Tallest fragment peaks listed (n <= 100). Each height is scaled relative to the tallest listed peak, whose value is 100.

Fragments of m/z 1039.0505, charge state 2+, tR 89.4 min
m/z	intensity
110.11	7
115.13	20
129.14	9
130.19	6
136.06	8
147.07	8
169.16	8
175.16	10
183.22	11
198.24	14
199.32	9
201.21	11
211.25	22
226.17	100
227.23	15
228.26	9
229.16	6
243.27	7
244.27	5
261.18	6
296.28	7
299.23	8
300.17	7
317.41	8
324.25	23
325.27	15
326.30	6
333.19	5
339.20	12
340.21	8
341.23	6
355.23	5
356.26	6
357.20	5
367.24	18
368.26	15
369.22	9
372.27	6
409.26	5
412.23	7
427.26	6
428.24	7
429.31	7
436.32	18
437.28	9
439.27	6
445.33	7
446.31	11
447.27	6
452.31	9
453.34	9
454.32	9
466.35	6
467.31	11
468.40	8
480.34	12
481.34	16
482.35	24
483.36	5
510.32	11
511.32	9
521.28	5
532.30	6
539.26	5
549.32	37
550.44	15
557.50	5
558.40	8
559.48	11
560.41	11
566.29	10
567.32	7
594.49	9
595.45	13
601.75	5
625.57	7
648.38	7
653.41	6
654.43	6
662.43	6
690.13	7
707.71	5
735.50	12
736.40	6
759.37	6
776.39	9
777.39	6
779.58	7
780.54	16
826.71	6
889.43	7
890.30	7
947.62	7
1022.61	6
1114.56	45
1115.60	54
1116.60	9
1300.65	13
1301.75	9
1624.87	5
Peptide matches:
1) DLPQPLLWPQLQVSEGEK - 98%
Mods: none
Theoretical neutral mass: 2076.0892 Da
Explained intensity: 21%
Backbone bonds with an ion: 9 of 17
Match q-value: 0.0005
Measured neutral mass: 2076.086 Da
Residues whose order the peaks leave open: D1-Q4, P5-L7, P9-Q10, S14-E15, G16-E17
What each peak is:
ion	m/z
y_10	1114.56
y_5	549.32
b_2-H2O	211.25
b_4-H2O	436.32
y_5 isotope	550.44
y_11	1300.65
a_2	201.21
y_1-H2O	129.14
b_4	454.32
y_7	776.39
y_1	147.07
y_4-NH3	445.33
y_8	889.43
y_6	648.38
y_5-NH3	532.30
y_3	333.19

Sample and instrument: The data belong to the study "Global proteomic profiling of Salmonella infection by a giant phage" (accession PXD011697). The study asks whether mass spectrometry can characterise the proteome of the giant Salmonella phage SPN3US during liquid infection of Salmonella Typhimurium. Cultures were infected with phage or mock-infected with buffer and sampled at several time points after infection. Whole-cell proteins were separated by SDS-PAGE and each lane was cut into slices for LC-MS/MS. Recorded for this sample: organism: Salmonella enterica serovar Typhimurium; material: cells; medium: M9CA medium with glucose. Digestion was done with trypsin. Mass spectrometer: Orbitrap Fusion Lumos. Fragment tolerance: 0.5 m/z.